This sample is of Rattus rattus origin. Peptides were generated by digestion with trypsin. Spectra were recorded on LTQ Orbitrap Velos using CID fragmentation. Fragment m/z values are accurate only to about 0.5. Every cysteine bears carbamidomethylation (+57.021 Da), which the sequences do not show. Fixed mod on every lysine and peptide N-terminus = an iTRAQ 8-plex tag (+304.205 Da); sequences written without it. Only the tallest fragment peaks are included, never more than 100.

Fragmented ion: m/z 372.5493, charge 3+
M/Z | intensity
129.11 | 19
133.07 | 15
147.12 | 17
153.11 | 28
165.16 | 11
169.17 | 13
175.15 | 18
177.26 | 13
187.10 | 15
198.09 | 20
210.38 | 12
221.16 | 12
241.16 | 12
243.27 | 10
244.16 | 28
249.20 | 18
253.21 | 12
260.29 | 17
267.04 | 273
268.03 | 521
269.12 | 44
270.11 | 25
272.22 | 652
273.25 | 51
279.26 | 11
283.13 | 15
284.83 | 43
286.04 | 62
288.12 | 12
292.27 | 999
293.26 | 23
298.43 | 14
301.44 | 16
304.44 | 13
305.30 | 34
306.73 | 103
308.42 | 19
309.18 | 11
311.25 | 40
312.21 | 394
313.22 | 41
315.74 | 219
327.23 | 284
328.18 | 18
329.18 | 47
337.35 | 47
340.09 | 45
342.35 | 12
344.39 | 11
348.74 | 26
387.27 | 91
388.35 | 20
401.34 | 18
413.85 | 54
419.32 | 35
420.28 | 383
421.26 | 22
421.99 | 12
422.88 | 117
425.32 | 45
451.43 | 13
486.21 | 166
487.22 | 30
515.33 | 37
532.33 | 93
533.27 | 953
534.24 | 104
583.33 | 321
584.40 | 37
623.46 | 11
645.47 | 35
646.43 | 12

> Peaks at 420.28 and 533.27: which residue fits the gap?
For a gap of 112.99, the match is leucine or isoleucine (L/I), with residue mass 113.08.

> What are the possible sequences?
* DLPVDPR (prob. 0.99)

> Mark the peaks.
{"y(5)++": 292.27, "b(2)": 533.27, "y(2)": 272.22, "b(1)": 420.28, "y(5)": 583.33, "b(3)++": 315.74, "y(4)": 486.21, "b(5)++": 422.88, "b(2) iso1": 534.24, "y(3)": 387.27, "y(5) iso1": 584.40, "b(2)-H2O": 515.33, "y(4) iso1": 487.22, "y(6)++": 348.74, "b(1) iso1": 421.26, "y(3) iso1": 388.35}